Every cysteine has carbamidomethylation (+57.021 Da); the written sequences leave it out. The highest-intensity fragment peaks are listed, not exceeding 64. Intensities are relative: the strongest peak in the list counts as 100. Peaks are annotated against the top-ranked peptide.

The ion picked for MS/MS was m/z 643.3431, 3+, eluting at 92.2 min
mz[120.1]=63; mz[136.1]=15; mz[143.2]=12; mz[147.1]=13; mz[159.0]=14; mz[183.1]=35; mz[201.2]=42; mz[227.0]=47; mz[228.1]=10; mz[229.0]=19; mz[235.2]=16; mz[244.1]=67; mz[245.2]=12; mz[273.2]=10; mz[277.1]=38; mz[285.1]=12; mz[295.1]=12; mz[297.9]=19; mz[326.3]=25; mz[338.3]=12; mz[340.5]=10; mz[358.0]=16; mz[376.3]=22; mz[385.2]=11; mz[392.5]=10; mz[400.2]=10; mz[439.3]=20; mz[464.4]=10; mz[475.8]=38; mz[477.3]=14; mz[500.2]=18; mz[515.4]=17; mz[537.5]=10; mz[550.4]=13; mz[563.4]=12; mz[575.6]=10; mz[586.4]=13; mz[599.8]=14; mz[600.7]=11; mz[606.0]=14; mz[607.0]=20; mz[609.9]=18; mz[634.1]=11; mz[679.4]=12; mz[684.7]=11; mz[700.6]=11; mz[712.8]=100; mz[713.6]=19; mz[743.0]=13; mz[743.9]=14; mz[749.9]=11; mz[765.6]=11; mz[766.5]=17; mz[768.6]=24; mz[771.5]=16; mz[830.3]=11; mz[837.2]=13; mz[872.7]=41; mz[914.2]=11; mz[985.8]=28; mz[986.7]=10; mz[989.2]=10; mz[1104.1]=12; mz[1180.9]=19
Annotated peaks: 147.1 y1, 244.1 y2, 537.5 y5, 771.5 y7, 872.7 y8, 985.8 y9, 712.8 y13^2, 606.0 y16^3, 229.0 b2, 376.3 b3, 830.3 b7, 326.3 y3-NH3, 201.2 a2, 400.2 y4 or y11^3, 599.8 y11^2 or y16-H2O^3, 120.1 imm F, 986.7 y9 iso1
Rank 1: LDFEPEVILTSFHGVPK
Confidence: almost certain
Modifications: none; Chemical formula: C91H138N20O26; Mass error: -0.9 ppm; Protein match: Ferrochelatase (hemH, A0AAX3WL88); Position in protein: 214-230; Measured neutral mass: 1927.007 Da

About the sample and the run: The sample material stems from Methylorubrum extorquens PA1. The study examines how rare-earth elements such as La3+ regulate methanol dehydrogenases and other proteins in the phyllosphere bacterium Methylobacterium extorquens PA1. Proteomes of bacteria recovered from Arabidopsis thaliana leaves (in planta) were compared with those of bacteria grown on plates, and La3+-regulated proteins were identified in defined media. Peptides were produced with trypsin as the protease. MS/MS on Orbitrap Fusion, fragmentation by HCD. Expect fragment mass errors of up to 0.5 m/z.